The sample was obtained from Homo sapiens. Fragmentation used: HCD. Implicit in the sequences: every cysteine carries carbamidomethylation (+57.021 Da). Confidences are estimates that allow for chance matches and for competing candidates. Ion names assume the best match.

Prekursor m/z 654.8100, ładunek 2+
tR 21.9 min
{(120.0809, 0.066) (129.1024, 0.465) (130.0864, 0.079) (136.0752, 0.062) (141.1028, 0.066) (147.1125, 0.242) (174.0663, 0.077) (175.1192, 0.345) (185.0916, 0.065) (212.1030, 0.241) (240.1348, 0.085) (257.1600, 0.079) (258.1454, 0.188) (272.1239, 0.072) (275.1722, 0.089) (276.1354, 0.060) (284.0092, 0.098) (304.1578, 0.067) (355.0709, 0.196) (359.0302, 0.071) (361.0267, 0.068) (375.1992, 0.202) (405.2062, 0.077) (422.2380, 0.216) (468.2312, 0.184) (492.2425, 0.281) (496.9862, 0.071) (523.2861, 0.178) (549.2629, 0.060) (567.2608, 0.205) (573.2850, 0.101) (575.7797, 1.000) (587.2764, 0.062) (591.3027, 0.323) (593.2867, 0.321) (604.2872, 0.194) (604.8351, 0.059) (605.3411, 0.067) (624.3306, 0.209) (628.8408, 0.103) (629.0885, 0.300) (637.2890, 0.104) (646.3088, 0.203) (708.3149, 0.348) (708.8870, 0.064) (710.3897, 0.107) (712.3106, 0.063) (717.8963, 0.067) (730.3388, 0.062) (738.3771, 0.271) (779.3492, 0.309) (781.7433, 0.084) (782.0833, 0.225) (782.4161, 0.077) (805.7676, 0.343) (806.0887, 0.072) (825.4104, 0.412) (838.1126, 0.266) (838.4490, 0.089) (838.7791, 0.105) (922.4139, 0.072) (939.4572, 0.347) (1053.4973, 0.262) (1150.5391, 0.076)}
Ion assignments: y1 147.1125 | y2 275.1722 | y3 422.2380 | y4 523.2861 | y5 624.3306 | y6 738.3771 | y7 825.4104 | y8 939.4572 | y9 1053.4973 | y10 1150.5391 | y10^2 575.7797 | y11^2 604.2872 | y1-H2O 129.1024 | y1-NH3 130.0864 | y2-H2O 257.1600 | y2-NH3 258.1454 | y3-NH3 405.2062 | y8-NH3 922.4139 | y10-NH3^2 567.2608 | p-NH3^2 646.3088 | immonium F 120.0809
Interpretation: TGPNNSNTTFQK [highly likely]
Mods: none; Elemental formula: C54H85N17O21; Precursor mass error: -3.9 ppm; Share of listed intensity explained: 45%; Source protein: Bcl-2-associated transcription factor 1 (BCLAF1, Q9NYF8)